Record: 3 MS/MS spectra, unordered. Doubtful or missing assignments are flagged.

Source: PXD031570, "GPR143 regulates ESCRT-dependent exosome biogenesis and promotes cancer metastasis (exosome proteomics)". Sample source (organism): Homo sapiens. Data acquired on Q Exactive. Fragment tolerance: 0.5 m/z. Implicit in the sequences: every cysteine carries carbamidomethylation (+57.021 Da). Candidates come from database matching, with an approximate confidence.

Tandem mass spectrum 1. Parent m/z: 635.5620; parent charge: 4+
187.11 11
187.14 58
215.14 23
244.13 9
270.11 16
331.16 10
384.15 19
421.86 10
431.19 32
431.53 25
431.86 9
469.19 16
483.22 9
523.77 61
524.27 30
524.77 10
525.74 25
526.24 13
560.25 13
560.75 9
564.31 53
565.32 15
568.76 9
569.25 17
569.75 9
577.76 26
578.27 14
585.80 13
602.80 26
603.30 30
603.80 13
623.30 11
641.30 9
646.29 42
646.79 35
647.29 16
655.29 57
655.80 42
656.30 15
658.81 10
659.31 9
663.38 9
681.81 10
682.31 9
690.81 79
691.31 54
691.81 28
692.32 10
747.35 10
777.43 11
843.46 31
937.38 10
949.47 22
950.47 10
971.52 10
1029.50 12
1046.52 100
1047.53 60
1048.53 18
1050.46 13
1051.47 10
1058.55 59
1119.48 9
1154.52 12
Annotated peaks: no ion series assigned
Match: no reliable match

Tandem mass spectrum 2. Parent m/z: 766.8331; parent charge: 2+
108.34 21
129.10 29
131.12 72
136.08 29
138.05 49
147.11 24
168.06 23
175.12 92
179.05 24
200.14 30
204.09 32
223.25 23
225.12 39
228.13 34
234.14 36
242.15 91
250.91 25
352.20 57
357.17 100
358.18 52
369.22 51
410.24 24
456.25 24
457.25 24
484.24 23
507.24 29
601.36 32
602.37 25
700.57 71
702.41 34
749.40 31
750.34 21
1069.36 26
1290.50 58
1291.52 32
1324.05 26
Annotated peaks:
| m/z | ion |
|---|---|
| 147.11 | y1 |
| 234.14 | y2 |
| 484.24 | y4 |
| 1290.50 | y12 |
| 242.15 | b2 |
| 357.17 | b3 |
| 129.10 | y1-H2O |
| 225.12 | b2-NH3 |
| 136.08 | imm Y |
| 1291.52 | y12 13C |
Match: LQDEEASM[Oxidation]GASYSK selected as M+1 [strong, 90%]

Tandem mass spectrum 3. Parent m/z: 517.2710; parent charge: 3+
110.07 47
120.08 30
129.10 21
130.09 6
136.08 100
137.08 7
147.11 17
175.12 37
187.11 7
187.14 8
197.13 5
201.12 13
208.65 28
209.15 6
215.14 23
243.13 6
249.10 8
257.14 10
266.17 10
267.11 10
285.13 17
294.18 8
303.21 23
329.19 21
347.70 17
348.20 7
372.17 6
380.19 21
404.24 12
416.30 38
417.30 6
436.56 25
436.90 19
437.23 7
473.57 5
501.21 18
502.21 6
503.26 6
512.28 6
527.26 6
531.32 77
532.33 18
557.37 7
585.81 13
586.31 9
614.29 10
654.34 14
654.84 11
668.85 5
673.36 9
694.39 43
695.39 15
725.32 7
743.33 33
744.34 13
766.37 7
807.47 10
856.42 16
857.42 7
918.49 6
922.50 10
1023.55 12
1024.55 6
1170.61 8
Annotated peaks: no ion series assigned
Match: no peptide assigned